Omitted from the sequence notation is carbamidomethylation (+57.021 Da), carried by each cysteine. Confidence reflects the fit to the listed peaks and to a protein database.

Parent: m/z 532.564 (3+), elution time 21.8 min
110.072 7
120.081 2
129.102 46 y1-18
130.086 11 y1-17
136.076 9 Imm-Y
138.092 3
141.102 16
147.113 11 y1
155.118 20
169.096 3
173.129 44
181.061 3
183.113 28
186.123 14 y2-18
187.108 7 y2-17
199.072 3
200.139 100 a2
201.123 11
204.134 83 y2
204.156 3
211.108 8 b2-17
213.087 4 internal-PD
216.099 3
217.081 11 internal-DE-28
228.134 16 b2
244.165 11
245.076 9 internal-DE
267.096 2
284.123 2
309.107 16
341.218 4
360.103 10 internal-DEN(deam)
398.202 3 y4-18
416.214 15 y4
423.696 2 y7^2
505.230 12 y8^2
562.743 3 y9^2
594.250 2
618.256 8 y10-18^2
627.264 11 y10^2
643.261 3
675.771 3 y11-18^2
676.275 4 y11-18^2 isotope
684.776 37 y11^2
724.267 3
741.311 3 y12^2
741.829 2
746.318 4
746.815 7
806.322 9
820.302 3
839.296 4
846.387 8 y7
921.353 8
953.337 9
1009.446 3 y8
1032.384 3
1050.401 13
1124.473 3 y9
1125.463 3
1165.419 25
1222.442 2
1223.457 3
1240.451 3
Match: NLDEN(deam)YCRNPDGK
Confidence in the match: secure
Lower-ranked matches: none close
Monoisotopic mass: 1594.6682 Da; Share of listed intensity explained: 62%; Backbone bonds with an ion: 9 of 12; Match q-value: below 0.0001; Protein match: Plasminogen (PLG, P00747); Protein's organism: Homo sapiens; Residues whose order the peaks leave open: C7-N9, P10-D11

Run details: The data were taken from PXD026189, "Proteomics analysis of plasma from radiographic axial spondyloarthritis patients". The sample comes from Homo sapiens. Plasma proteomics of biologic-naive axial spondyloarthritis patients before and during treatment with the TNF inhibitor adalimumab, sampled at baseline, day 3-5, week 2 and week 14. Patients were classified as responders or non-responders by ASAS20 at week 14 to find markers of treatment effect and response. Sample conditions: material: depleted plasma; time: baseline; treatment: none (pre-treatment); clinical group: axial spondyloarthritis, non-responder. Proteolysis: trypsin. MS used: Q Exactive HF.